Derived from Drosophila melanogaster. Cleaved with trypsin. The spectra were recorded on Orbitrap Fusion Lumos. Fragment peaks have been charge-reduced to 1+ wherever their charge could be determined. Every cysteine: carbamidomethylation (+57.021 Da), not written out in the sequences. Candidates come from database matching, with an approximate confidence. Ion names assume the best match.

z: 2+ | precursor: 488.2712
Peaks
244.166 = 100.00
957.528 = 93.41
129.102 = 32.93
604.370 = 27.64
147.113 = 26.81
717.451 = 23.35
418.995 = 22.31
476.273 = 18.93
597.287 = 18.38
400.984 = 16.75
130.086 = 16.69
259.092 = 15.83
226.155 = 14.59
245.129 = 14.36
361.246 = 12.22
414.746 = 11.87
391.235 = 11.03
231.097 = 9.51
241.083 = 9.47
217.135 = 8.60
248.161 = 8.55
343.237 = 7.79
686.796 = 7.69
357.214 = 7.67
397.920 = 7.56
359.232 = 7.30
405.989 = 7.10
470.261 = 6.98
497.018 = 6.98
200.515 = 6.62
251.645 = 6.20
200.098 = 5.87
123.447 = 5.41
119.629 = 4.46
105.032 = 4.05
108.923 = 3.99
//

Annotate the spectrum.
y1-H2O	129.10
y1-NH3	130.09
y1	147.11
a2	231.10
b2-H2O	241.08
y2	248.16
b2	259.09
y3-H2O	343.24
int. IKD	357.21
y6++	359.23
y3	361.25
y7-H2O++	414.75
y4	476.27
b5-H2O	597.29
y5	604.37
y6	717.45

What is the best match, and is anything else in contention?
EEIKDLTK
Assignment confidence: firm, 99%

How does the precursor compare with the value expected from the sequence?
The deviation from the calculated m/z of 488.2715 is -0.6 ppm.